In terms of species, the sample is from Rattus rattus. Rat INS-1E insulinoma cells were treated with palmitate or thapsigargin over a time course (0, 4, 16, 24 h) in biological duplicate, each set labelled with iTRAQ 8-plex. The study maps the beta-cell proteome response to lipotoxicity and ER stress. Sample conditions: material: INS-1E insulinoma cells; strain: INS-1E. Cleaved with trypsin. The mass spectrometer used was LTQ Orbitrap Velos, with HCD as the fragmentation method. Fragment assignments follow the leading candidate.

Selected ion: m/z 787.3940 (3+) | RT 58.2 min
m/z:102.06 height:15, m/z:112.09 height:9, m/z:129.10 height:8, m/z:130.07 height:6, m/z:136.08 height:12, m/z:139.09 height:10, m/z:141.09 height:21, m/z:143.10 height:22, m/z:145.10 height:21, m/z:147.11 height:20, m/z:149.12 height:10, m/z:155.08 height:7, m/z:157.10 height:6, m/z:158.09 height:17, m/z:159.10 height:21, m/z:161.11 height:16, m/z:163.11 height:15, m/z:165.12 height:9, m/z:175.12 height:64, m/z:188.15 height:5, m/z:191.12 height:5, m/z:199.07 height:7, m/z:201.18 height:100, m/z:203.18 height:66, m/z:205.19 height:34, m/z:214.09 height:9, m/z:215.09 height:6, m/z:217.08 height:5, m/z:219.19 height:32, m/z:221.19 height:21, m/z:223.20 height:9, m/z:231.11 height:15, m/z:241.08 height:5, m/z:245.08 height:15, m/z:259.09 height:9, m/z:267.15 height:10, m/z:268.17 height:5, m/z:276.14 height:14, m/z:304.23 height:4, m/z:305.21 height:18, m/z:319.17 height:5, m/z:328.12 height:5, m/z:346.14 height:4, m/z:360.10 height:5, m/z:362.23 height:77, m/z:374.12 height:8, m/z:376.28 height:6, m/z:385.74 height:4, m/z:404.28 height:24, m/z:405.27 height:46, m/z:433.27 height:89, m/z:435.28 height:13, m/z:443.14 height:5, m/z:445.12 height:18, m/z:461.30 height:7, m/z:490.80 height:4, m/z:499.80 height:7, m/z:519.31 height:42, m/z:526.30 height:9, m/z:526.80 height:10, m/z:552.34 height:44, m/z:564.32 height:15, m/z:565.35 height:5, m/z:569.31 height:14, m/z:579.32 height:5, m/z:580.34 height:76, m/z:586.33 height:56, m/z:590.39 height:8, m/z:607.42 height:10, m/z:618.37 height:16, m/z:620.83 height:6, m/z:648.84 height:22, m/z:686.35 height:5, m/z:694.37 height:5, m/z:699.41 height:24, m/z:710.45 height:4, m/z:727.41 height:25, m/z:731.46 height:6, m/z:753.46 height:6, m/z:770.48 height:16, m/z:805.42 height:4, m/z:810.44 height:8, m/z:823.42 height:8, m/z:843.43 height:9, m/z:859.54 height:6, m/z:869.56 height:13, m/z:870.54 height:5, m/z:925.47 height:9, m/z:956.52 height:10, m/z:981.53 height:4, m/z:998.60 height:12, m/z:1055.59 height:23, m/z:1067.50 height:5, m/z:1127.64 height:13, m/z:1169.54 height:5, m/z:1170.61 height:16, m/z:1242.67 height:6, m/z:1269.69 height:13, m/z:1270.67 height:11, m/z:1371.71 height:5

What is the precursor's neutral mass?
Neutral mass: 2359.160 Da; formula: (m/z − 1.00728) × 3.

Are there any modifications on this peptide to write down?
Yes, the peptide is modified: an iTRAQ 8-plex tag on the N-terminus, oxidation on M5 and an iTRAQ 8-plex tag on K13.

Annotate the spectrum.
175.12 is y1 +R; 607.42 is y2 +K[iTRAQ8plex]; 770.48 is y3 +Y; 385.74 is y3++; 869.56 is y4 +V; 435.28 is y4++; 998.60 is y5 +E; 499.80 is y5++; 1127.64 is y6 +E; 564.32 is y6++; 1242.67 is y7 +D; 1371.71 is y8 +E; 686.35 is y8++; 362.23 is b1 +[iTRAQ8plex]-G; 433.27 is b2 +A; 580.34 is b3 +F; 727.41 is b4 +F; 158.09 is y1-NH3; 590.39 is y2-NH3; 753.46 is y3-NH3; 490.80 is y5-H2O++; 810.44 is b5-CH4SO; 925.47 is b6-CH4SO; 1169.54 is b8-CH4SO; 405.27 is a2; 552.34 is a3; 699.41 is a4; 360.10 is int(DED); 374.12 is int(EDE); 102.06 is E immonium; 112.09 is R-NH3 immonium; 136.08 is Y immonium; 305.21 is whole tag

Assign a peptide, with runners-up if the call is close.
[iTRAQ8plex]-GAFFM[Oxidation]DEDEEVYK[iTRAQ8plex]R, very strong, 99%
Probable co-eluting peptide: [iTRAQ8plex]-VDVIQEPGLSGR (2+), giving 319.17 is y3; 519.31 is b2; 586.33 is y6; 618.37 is b3; 731.46 is b4; 843.43 is y8; 956.52 is y9; 1055.59 is y10; 1170.61 is y11